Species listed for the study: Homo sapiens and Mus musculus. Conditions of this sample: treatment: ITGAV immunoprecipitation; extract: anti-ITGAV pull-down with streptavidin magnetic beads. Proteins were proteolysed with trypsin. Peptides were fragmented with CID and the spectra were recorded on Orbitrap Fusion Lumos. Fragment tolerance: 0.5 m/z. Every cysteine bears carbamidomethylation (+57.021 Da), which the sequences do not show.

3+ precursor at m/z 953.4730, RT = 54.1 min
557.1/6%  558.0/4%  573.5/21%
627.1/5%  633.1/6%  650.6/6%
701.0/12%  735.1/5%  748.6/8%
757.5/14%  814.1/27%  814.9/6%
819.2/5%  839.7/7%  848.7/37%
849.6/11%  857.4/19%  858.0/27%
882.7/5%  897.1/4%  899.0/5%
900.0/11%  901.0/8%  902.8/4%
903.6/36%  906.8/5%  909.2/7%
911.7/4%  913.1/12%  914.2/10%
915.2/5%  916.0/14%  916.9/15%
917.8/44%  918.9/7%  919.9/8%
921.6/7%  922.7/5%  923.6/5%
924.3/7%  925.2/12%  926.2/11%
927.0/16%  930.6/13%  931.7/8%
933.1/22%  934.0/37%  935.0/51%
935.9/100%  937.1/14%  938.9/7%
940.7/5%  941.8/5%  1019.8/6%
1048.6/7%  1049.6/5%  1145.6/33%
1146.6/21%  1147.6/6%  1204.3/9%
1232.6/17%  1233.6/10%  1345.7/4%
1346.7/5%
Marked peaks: 1048.6 is y10; 1145.6 is y11; 573.5 is y11++; 1232.6 is y12; 1345.7 is y13; 701.0 is b12++; 757.5 is b13++; 814.1 is b14++; 857.4 is b15++; 748.6 is b13-H2O++; 848.7 is b15-H2O++ or y16++; 1049.6 is y10 iso1; 1146.6 is y11 iso1
Peptide call: (ac)-MFSEQAAQRAHTLLSPPSANNATFAR
Probability correct: 0.90
Modifications: acetylation on the N-terminus
Molecular formula: C123H192N38O39S
Calculated mass: 2857.3930 Da
Error: +1.5 ppm
Intensity explained: 26%
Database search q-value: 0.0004
From protein: DNA polymerase delta subunit 2 (POLD2, P49005)
Residues: 1-26
Protein's organism: Homo sapiens
Observed mass: 2857.397 Da